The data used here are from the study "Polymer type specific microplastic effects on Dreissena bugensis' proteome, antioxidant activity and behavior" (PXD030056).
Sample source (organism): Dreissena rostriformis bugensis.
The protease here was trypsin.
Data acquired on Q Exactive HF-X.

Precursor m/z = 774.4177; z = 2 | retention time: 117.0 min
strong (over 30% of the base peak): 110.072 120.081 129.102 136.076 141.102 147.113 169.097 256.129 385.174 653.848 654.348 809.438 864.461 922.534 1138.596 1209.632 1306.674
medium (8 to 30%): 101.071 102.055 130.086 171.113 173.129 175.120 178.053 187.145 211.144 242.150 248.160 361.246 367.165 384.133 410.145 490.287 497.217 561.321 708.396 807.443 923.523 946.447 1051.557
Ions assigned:
147.11  y1
248.16  y2
361.25  y3
490.29  y4
561.32  y5
708.40  y6
809.44  y7
922.53  y8
1051.56  y9
1138.60  y10
1209.63  y11
1306.67  y12
653.85  y12++
242.15  b3
129.10  y1-H2O
130.09  y1-NH3
101.07  a2
141.10  internal PA-CO
169.10  internal PA
171.11  internal GL
211.14  internal LP
256.13  internal PAS
385.17  internal PASE
102.06  immonium E
120.08  immonium F
654.35  y12++ M+1
Rank 1: AGLPASEITFAELTK
Probability correct: 99%
Formula: C70H114N16O23
Calculated mass: 1546.8243 Da
Precursor error: -2.2 ppm
Matched intensity: 75%
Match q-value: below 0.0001
Precursor neutral mass: 1546.821 Da